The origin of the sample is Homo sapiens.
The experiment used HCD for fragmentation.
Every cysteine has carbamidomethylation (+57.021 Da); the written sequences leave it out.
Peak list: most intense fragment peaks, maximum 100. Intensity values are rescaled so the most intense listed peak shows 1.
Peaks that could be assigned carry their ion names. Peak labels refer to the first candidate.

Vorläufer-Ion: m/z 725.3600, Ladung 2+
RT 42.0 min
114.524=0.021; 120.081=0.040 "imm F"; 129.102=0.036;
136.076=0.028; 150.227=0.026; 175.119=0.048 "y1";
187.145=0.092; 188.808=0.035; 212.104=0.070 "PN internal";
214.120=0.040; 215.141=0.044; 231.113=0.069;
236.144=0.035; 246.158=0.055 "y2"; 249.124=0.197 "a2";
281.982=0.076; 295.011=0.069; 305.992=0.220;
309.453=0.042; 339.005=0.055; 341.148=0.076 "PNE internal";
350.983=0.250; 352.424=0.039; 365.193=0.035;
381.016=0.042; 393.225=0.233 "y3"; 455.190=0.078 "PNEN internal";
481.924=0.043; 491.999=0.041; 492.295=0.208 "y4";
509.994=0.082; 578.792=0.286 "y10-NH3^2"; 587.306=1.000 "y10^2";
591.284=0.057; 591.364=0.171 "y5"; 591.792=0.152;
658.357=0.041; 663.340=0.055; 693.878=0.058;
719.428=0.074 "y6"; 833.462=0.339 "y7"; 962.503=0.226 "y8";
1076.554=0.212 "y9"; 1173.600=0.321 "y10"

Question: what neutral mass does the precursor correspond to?
1448.705 Da = 2 × (m/z − 1.00728).

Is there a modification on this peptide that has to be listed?
None.

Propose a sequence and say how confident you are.
EFPNENQVVFAR (prob. 0.99)

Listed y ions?
y1, y2, y3, y4, y5, y6, y7, y8, y9 and y10.

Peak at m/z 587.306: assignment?
m/z 587.306 represents y10^2, namely the last 10 residues (PNENQVVFAR), charge 2+.

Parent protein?
Endoplasmic reticulum resident protein 44 (ERP44, Q9BS26), residues 78 to 89.